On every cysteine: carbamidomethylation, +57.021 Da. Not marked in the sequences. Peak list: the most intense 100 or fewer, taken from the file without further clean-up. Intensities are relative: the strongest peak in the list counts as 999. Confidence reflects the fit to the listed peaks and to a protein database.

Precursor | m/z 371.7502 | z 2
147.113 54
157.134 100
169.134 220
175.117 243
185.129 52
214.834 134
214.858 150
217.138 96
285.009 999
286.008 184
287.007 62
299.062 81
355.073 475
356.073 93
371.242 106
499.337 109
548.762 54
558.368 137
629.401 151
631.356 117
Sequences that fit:
- IAAALKR (0.95)
Modified residues: none | Calculated monoisotopic mass: 741.4861 Da | Matched intensity: 19% | Bond coverage: 3 of 6 | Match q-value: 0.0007 | Residues the ladder does not order: A3-K6
Peaks accounted for: 157.13 -> a2, 175.12 -> y1, 185.13 -> b2, 558.37 -> y5, 629.40 -> y6

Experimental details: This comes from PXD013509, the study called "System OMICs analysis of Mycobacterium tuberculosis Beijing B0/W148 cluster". The sample was sourced from Mycobacterium tuberculosis. Recorded for this sample: material: cells; medium: Middlebrook 7H9 with OADC; extract: whole-cell lysate, in-gel trypsin digest. Protease for the digest: trypsin. The mass spectrometer was Q Exactive.